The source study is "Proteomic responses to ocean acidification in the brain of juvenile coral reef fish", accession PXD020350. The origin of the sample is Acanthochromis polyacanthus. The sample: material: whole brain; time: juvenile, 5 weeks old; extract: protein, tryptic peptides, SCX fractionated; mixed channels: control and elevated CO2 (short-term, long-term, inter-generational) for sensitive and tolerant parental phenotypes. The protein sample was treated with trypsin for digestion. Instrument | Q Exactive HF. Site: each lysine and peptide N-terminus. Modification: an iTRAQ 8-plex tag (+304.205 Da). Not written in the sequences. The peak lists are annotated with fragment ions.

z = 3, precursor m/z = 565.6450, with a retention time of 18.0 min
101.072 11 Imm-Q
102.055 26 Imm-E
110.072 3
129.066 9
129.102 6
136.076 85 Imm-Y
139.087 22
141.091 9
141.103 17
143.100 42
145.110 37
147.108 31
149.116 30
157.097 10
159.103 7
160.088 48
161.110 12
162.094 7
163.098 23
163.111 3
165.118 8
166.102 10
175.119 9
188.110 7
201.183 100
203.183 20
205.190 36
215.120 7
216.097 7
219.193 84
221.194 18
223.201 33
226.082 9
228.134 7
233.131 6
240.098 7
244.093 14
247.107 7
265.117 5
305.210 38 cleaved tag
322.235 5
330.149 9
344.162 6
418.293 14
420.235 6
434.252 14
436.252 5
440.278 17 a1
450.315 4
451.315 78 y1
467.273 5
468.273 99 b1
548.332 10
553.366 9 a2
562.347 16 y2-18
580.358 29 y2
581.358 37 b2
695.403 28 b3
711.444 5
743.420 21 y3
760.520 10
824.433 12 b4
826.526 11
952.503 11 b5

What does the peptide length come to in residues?
The peptide has 8 residues.

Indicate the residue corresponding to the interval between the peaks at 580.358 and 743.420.
For a gap of 163.062, the match is tyrosine (Y), with residue mass 163.063.

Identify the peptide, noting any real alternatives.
{"YINEQYEK": 0.99}